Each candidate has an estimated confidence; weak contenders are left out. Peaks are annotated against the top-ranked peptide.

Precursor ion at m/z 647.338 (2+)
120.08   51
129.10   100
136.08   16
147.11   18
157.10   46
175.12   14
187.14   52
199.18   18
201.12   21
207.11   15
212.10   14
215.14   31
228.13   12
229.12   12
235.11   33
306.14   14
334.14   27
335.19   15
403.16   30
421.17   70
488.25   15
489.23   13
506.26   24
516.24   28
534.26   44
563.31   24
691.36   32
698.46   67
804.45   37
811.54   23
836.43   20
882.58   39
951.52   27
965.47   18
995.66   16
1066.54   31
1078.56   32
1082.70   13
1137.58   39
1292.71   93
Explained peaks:
| m/z | ion |
|---|---|
| 120.08 | immonium F |
| 129.10 | a2 |
| 147.11 | y1 |
| 157.10 | b2 |
| 228.13 | b3 |
| 334.14 | ADF internal |
| 335.19 | y3 |
| 691.36 | y6 |
| 804.45 | y7 |
| 951.52 | y8 |
| 1066.54 | y9 |
| 1137.58 | y10 |
Proposed peptide: GVADFLQEVTSK (very strong)
Mods: none; Chemical formula: C57H92N14O20; Calculated mass: 1292.6612 Da; Matched intensity: 35%; Bond coverage: 7 of 11; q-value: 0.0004; Residues whose order the peaks leave open: G1-V2, Q7-V9, T10-S11

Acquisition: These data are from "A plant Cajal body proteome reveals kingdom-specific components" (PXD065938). In terms of species, the sample is from Nicotiana benthamiana. Experimental condition: material: leaf nuclear fractions and isolated Cajal bodies; extract: fluorescence-activated sorted nuclei and particles, crosslink reversed; method: label-free, Orbitrap Exploris 480, top20 HCD; pooled peak list. Digestion was done with trypsin. Fragment m/z values are singly charged equivalents where a charge could be assigned, and as recorded otherwise.